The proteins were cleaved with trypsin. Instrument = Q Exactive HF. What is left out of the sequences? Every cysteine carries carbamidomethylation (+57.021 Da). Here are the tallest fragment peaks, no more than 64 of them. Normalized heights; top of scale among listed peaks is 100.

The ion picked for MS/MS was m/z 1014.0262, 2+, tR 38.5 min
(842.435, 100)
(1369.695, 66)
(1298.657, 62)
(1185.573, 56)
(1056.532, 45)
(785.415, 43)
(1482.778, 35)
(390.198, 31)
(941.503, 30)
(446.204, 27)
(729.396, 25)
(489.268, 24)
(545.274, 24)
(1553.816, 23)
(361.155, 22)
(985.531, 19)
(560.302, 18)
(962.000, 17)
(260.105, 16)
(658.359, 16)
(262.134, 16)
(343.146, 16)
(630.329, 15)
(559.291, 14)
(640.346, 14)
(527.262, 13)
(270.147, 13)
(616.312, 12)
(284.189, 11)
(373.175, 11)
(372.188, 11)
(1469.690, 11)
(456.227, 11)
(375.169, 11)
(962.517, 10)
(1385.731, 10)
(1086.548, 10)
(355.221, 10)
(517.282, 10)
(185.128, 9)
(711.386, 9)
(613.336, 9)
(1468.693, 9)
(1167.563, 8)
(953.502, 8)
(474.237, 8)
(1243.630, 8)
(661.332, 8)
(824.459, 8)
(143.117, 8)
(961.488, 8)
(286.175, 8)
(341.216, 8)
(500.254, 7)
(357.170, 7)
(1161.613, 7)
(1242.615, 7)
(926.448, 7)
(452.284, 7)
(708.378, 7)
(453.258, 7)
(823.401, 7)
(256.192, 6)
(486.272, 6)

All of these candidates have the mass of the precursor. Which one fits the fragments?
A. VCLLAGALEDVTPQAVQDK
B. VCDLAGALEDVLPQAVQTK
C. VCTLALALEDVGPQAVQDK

C, VCTLALALEDVGPQAVQDK.

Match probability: 99%
Interpreted peaks: int(LA) = 185.128; b2 = 260.105; int(TLA) = 286.175; b3-H2O = 343.146; b3 = 361.155; y3-H2O = 372.188; y3-NH3 = 373.175; int(CTL) = 375.169; y3 = 390.198; int(CTLA) = 446.204; b4-H2O = 456.227; b4 = 474.237; y4 = 489.268; a5 = 517.282; b5-H2O = 527.262; b5 = 545.274; y5 = 560.302; b6-H2O = 640.346; b6 = 658.359; b7-H2O = 711.386; b7 = 729.396; y7 = 785.415; y8 = 842.435; y9 = 941.503; b9-H2O = 953.502; y10 = 1056.532; b10 = 1086.548; y11-H2O = 1167.563; y11 = 1185.573; y12 = 1298.657; y13 = 1369.695; y14 = 1482.778; y15 = 1553.816